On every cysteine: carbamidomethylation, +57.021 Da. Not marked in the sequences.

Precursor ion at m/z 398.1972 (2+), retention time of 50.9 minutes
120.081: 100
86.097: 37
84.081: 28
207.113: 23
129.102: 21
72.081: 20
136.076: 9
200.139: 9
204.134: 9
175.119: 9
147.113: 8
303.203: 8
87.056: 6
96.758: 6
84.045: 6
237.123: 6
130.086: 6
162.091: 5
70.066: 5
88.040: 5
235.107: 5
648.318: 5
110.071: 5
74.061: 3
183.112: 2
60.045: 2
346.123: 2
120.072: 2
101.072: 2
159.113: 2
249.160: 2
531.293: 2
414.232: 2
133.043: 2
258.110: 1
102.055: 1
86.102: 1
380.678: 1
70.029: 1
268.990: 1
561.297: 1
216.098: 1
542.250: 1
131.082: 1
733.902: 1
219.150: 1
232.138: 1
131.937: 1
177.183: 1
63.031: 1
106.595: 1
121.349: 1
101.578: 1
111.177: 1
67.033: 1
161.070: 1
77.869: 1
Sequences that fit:
- FSEEVGK: 0.98
Modifications: none | Molecular formula: C35H54N8O13 | Precursor mass error: -1.5 ppm | Cleavages seen: 5 of 6 | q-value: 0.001 | Neutral mass: 794.380 Da | Residues whose order the peaks leave open: none
Labelled peaks:
60.045	S immonium
72.081	V immonium
84.045	E-H2O immonium
84.081	K-NH3 immonium
102.055	E immonium
120.081	F immonium
129.102	y1-H2O
130.086	y1-NH3
147.113	y1
204.134	y2
207.113	a2
235.107	b2
303.203	y3
346.123	int. SEE
414.232	y4-H2O
648.318	y6

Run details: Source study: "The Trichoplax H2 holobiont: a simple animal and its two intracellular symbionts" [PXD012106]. The sample originates from Trichoplax sp. H2. Sample details: material: whole animals. Proteins were cut into peptides with trypsin. How were the spectra acquired? On Q Exactive, using HCD.